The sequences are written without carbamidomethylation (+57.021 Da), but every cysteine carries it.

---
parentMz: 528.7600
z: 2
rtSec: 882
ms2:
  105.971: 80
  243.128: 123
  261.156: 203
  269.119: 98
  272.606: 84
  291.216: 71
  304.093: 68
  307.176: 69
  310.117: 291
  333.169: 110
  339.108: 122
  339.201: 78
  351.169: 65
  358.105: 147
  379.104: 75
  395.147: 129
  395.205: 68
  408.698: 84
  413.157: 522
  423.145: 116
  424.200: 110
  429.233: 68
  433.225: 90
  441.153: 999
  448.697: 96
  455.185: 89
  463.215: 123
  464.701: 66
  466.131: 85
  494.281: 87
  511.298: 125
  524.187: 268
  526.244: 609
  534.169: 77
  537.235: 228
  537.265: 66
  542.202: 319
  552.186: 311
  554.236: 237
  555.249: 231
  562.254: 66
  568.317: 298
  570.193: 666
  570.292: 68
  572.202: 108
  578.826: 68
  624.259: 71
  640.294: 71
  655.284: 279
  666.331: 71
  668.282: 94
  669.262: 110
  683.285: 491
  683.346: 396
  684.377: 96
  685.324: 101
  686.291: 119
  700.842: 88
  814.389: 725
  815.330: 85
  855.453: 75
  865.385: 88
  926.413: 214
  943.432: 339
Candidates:
  LEMDGHINK	99%
Intensity explained: 39% | Neutral mass: 1055.505 Da | Order taken from the database: N8-K9
Peak labels:
  261.156 y2
  310.117 int. DGH
  333.169 y6-18^2
  441.153 int. MDGH
  463.215 y8-18^2
  511.298 y4
  568.317 y5
  655.284 a6
  683.285 b6
  683.346 y6
  814.389 y7
  926.413 y8-17
  943.432 y8

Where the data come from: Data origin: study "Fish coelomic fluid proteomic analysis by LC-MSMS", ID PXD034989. The digest was prepared with trypsin. Analysis was carried out on timsTOF Pro.